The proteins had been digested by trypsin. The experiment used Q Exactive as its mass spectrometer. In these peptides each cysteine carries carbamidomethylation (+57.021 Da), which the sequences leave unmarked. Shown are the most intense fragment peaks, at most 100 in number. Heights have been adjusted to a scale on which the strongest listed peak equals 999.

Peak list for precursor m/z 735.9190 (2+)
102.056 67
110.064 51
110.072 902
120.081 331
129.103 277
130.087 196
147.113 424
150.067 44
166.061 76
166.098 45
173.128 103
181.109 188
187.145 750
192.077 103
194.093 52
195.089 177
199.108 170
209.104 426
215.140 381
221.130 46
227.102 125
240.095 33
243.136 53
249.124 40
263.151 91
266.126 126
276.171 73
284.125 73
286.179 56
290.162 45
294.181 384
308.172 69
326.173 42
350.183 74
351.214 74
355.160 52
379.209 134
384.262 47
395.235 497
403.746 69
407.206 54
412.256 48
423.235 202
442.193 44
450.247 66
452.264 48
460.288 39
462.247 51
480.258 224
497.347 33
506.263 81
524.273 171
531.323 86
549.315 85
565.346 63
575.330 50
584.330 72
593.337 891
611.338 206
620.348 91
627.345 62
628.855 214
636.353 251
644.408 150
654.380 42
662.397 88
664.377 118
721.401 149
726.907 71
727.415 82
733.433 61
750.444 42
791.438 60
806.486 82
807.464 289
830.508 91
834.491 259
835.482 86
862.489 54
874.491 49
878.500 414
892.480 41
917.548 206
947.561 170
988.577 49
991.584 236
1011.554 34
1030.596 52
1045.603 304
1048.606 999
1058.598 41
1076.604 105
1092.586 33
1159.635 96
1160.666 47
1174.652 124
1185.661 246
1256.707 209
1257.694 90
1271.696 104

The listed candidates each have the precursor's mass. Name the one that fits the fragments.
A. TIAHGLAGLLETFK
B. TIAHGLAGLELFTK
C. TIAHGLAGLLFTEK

The peptide is TIAHGLAGLLETFK (A). For the b and y ions, the match counts are 22 for A, 19 for B and 19 for C.

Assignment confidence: near certain
Ions assigned: 102.056 immonium E; 110.072 immonium H; 120.081 immonium F; 129.103 y1-H2O; 130.087 y1-NH3; 147.113 y1; 181.109 internal AH-CO; 187.145 a2; 195.089 internal HG; 209.104 internal AH; 215.140 b2; 221.130 internal TF-CO; 243.136 internal LE; 249.124 internal TF; 266.126 internal AHG; 276.171 y2-H2O; 286.179 b3; 294.181 y2; 308.172 internal HGL; 379.209 internal IAHG; 395.235 y3; 423.235 b4; 452.264 a5; 462.247 b5-H2O; 480.258 b5; 506.263 y4-H2O; 524.273 y4; 565.346 a6; 575.330 b6-H2O; 584.330 y11-H2O^2; 593.337 b6; 620.348 y12-NH3^2; 628.855 y12^2; 664.377 b7; 721.401 b8; 726.907 p-H2O^2; 727.415 p-NH3^2; 750.444 y6; 806.486 a9; 807.464 y7; 834.491 b9; 878.500 y8; 947.561 b10; 991.584 y9; 1030.596 y10-H2O; 1048.606 y10; 1058.598 b11-H2O; 1076.604 b11; 1159.635 b12-H2O; 1185.661 y11; 1256.707 y12
Likely interfering peptide: SIPEGASSVLAALTR [z=2] - 460.288 y4; 531.323 y5; 644.408 y6; 830.508 y8; 917.548 y9; 988.577 y10; 1045.603 y11; 1174.652 y12; 1271.696 y13